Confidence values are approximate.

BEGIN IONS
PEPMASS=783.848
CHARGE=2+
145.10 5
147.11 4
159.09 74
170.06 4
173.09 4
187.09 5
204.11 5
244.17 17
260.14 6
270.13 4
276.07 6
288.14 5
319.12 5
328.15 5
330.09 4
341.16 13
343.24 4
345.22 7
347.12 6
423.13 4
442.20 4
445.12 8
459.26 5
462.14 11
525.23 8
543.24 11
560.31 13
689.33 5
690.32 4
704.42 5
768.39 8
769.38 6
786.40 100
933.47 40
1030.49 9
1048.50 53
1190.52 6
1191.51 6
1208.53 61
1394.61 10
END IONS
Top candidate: ATWC(cam)DFPETNTPK - near certain
Modifications: carbamidomethylation on C4 | Matched intensity: 90% | Backbone bonds with an ion: 10 of 12 | Order not shown by the fragments: A1-T2, P7-E8
Peak labels: {"y7": 786.40, "imm. W": 159.09, "y10": 1208.53, "y9": 1048.50, "y8": 933.47, "y2": 244.17, "y5": 560.31, "b3-H2O": 341.16, "int(WC(cam)D)": 462.14, "int(PETNT)": 543.24, "y11": 1394.61, "y9-H2O": 1030.49, "y7-H2O": 768.39, "y3": 345.22, "int(C(cam)D)": 276.07, "y10-NH3": 1191.51, "int(TW-CO)": 260.14, "int(WC(cam))": 347.12, "y10-H2O": 1190.52, "int(TW)": 288.14, "y4": 459.26, "int(WC(cam)-CO)": 319.12, "a2": 145.10, "int(PET)": 328.15, "int(TW-H2O)": 270.13, "b2": 173.09, "y1": 147.11, "int(PETN)": 442.20, "int(C(cam)DF)": 423.13}

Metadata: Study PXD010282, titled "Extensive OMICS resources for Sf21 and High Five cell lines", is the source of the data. Species in the dataset: Spodoptera frugiperda and Trichoplusia ni. Sample details: strain: High Five; material: cells; extract: tryptic peptides, high pH reversed-phase prefractionated; method: MaxQuant Andromeda peak list, HCD FTMS. Proteins were proteolysed with trypsin. Charge deconvolution was applied to those fragments whose charge was readable.